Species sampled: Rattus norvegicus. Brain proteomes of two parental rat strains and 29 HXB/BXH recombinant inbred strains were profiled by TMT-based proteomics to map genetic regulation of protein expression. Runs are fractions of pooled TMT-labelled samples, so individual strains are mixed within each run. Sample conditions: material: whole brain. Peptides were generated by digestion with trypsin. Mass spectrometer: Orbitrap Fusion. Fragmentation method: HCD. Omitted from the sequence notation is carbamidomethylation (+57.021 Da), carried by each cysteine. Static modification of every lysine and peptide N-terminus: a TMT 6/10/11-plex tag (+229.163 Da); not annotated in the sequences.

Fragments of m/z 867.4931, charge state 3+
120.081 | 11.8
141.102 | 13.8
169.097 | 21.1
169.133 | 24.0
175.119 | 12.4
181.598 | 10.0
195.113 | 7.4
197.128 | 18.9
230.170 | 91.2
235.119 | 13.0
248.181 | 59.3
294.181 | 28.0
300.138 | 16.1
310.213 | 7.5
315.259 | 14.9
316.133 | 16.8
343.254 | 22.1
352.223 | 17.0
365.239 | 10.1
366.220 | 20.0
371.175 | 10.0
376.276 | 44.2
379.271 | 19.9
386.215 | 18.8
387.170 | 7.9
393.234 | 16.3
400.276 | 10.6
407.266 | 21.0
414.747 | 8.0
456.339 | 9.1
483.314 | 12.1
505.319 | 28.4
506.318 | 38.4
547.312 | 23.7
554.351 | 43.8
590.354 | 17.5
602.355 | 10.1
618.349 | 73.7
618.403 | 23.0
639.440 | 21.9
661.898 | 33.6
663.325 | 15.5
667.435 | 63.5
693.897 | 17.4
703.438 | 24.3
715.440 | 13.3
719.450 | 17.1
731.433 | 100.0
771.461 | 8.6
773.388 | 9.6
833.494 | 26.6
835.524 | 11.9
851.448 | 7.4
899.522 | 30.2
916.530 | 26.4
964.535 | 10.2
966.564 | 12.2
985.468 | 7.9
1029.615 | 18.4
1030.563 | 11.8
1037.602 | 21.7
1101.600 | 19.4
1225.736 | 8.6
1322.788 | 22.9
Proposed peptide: IGM(ox)AIPAMAIPPVIM(ox)NTLEK (prob. 98%)
Modifications: oxidation on M3 and oxidation on M15; Formula: C111[13C]8H204N24[15N]2O31S3; Calculated monoisotopic mass: 2599.4557 Da; Mass error: +0.7 ppm; Explained intensity: 67%; Cleavages seen: 14 of 19; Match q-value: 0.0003; Organism: Rattus norvegicus; Order not fixed by the main ion series: P6-A7, P11-M15
Labelled peaks: y1 +K = 376.276, y2 +E = 505.319, y3 +L = 618.403, y4 +T = 719.450, y5 +N = 833.494, y10²⁺ = 693.897, b1 +I = 343.254, b2 +G = 400.276, b3 +M(ox) = 547.312, b4 +A = 618.349, b5 +I = 731.433, b7 +PA = 899.522, b8 +M = 1030.563, b9 +A = 1101.600, y6-CH4SO = 916.530, y7-CH4SO = 1029.615, y9-CH4SO = 1225.736, y10-CH4SO = 1322.788, y10-CH4SO²⁺ = 661.898, b3-CH4SO = 483.314, b4-CH4SO = 554.351, b5-CH4SO = 667.435, b7-CH4SO = 835.524, b8-CH4SO = 966.564, b9-CH4SO = 1037.602, a1 = 315.259, a4 = 590.354, a5 = 703.438, internal-PPV = 294.181, internal-PAM = 300.138, internal-PVI = 310.213, internal-PAMA = 371.175, internal-IPPV = 407.266, cleaved tag = 230.170